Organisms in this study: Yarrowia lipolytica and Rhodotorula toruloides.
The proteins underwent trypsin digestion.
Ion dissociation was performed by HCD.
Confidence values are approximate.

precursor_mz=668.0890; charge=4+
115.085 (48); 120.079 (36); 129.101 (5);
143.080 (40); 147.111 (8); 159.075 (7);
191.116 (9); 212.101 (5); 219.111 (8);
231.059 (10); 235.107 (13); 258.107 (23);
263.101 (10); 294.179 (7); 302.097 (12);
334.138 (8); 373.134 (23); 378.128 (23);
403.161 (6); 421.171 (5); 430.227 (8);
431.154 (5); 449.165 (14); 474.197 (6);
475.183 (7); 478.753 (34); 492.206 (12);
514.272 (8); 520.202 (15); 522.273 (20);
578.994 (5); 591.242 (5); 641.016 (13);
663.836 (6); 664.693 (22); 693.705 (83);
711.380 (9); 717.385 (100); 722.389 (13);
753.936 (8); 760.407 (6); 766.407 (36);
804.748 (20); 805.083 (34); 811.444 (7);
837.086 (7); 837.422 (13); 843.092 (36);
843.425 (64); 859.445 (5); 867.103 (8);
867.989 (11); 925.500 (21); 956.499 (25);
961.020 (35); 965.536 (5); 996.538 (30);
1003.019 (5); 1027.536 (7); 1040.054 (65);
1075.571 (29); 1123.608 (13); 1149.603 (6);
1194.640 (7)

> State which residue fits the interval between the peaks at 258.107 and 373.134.
gap=115.027; residue=aspartate (D); residue mass=115.027

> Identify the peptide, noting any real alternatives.
* AADDFASAADLDRPIIAPHSLPMFK | 99%

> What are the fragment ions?
y1 at 147.11 | y2 at 294.18 | y4 at 522.27 | y6 at 722.39 | y7 at 859.45 | y7^2 at 430.23 | y8 at 956.50 | y8^2 at 478.75 | y9 at 1027.54 | y9^2 at 514.27 | y13^2 at 753.94 | y14^2 at 811.44 | y15^2 at 867.99 | y15^3 at 578.99 | y16^2 at 925.50 | y17^2 at 961.02 | y17^3 at 641.02 | y18^2 at 996.54 | y18^3 at 664.69 | y19^2 at 1040.05 | y19^3 at 693.71 | y20^2 at 1075.57 | y20^3 at 717.39 | y21^3 at 766.41 | y22^3 at 804.75 | y23^3 at 843.09 | b2 at 143.08 | b3 at 258.11 | b4 at 373.13 | b5 at 520.20 | b6 at 591.24 | y1-H2O at 129.10 | a2 at 115.09 | a5 at 492.21 | prec-NH3^4 at 663.84 | int(AS) at 159.08 | int(FA-CO) at 191.12 | int(FA) at 219.11 | int(DD) at 231.06 | int(DF-CO) at 235.11 | int(DF) at 263.10 | int(ADD) at 302.10 | int(DFA) at 334.14 | int(DDF) at 378.13 | int(DFAS) at 421.17 | int(ADDF) at 449.17 | Imm-F at 120.08 | y22^3 iso1 at 805.08 | y23^3 iso1 at 843.43

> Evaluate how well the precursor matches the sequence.
The expected m/z is 668.0903, making the error -1.9 ppm.

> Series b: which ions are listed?
b2, b3, b4, b5 and b6.

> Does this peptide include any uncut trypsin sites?
None.